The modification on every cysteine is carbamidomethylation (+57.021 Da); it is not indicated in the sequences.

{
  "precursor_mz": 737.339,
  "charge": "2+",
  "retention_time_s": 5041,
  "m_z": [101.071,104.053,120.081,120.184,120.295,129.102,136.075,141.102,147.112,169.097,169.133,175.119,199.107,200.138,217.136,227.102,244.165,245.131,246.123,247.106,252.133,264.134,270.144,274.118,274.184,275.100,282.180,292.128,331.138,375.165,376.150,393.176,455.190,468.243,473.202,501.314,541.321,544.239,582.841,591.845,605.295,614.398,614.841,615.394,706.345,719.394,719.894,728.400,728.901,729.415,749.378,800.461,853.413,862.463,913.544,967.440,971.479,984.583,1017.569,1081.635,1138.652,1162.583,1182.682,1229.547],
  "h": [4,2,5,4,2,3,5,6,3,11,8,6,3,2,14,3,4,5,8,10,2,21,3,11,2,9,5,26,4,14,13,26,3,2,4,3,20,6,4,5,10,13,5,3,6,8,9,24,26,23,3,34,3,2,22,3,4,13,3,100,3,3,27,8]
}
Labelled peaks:
m/z 147.112: y1
m/z 605.295: y5
m/z 706.345: y6
m/z 853.413: y7
m/z 1229.547: y10
m/z 245.131: b2
m/z 129.102: y1-18
m/z 217.136: a2
m/z 104.053: M immonium
m/z 120.081: F immonium
Sequence: IMFDNFTPEMTK (prob. 90%)
PTMs: none | Molecular formula: C66H100N14O20S2 | Monoisotopic mass: 1472.6680 Da | Intensity explained: 9% | Bonds covered: 5 of 11 | Precursor neutral mass: 1472.663 Da | Stretches of unproven order: I1-M2, F3-N5, P8-T11
Probable co-eluting peptide: QYTPALADLNIVR, charge 2, m/z 737.41; its peaks: y1 175.119, y2 274.184, b2 292.128, b3 393.176, y4 501.314, y5 614.398, y7 800.461, y8 913.544, y9 984.583, y10 1081.635, y11 1182.682

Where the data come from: Enzyme used for proteolysis: trypsin. Note that the data were acquired on Orbitrap Exploris 480 with HCD fragmentation.